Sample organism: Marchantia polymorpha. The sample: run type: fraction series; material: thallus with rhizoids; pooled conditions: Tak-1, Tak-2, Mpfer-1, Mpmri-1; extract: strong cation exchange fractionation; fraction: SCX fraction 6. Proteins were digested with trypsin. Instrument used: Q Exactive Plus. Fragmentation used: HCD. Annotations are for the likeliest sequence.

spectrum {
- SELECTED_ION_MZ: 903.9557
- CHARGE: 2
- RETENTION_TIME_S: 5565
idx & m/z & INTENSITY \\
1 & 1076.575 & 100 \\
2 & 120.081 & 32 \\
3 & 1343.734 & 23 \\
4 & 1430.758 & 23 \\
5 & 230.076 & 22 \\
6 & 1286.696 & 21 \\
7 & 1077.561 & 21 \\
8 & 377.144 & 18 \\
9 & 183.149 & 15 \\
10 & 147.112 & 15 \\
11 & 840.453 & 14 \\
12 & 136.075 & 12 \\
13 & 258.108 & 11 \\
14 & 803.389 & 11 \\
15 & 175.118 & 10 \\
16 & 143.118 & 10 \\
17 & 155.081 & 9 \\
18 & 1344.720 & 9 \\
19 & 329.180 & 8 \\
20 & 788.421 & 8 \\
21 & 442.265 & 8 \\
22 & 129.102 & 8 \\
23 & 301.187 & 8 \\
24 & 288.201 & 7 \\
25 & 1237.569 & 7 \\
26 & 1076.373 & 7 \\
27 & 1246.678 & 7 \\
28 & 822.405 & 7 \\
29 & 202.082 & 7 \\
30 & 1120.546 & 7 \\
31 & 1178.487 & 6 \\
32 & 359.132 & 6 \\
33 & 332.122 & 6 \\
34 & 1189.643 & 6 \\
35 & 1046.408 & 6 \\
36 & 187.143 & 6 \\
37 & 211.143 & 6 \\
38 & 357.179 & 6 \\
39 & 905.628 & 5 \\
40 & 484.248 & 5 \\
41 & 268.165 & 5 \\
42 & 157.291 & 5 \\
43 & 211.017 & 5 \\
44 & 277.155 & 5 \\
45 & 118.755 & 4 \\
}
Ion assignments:
120.081 → immonium F
155.081 → int GP
175.118 → y1+
183.149 → int PI-CO
202.082 → a2+
211.143 → int PI
230.076 → b2+
268.165 → int GPI
288.201 → y2+
329.180 → int QSL
359.132 → b3-H2O+
377.144 → b3+
1076.575 → y9+
1189.643 → y10+
1286.696 → y11+
1343.734 → y12+
1430.758 → y13+
Possible identities:
1. NDFSGPIPDTLFQSLR (almost certain, 99%)
Modifications: none
Precursor mass error: +1.1 ppm
Matched intensity: 58%
Cleavages seen: 8 of 15
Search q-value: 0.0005
Observed mass: 1805.897 Da
Residues the ladder does not order: N1-D2, P8-S14